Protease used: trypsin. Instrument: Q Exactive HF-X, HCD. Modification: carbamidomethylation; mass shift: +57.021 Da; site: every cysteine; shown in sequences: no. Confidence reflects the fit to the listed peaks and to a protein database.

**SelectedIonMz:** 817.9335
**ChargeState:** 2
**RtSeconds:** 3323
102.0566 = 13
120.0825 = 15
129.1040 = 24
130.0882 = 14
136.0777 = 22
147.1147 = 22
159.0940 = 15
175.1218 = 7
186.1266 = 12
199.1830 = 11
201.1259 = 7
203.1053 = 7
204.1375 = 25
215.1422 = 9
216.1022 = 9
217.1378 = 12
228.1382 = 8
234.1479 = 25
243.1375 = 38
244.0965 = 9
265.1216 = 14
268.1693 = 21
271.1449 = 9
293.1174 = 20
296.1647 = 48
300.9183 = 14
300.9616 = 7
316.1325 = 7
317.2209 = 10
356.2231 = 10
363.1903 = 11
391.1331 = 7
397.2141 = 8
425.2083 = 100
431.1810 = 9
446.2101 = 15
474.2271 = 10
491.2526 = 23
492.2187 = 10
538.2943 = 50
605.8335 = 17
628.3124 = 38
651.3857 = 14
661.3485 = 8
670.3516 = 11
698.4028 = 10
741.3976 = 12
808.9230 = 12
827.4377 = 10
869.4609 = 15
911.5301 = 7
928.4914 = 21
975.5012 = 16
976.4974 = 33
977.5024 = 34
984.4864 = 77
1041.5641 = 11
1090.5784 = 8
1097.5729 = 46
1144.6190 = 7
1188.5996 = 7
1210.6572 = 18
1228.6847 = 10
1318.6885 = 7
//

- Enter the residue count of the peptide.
  14 residues long.

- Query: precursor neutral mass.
  The value is 1633.852 Da, the product of (m/z − 1.00728) and 2.

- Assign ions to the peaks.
  147.1147 → y_1
234.1479 → y_2
363.1903 → y_3
491.2526 → y_4
628.3124 → y_5
741.3976 → y_6
869.4609 → y_7
984.4864 → y_8
1097.5729 → y_9
1210.6572 → y_10
605.8335 → y_10^2
670.3516 → y_11^2
296.1647 → b_3
425.2083 → b_4
538.2943 → b_5
651.3857 → b_6
1144.6190 → b_10
129.1040 → y_1-H2O
130.0882 → y_1-NH3
474.2271 → y_4-NH3
661.3485 → y_11-H2O^2
268.1693 → a_3
397.2141 → a_4
808.9230 → p-H2O^2
215.1422 → int. IE-CO
216.1022 → int. DQ-CO
243.1375 → int. IE
244.0965 → int. DQ
356.2231 → int. IEL
102.0566 → immonium E

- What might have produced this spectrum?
  (-17.03)-QAIELIDQIHQESK
ID confidence: very strong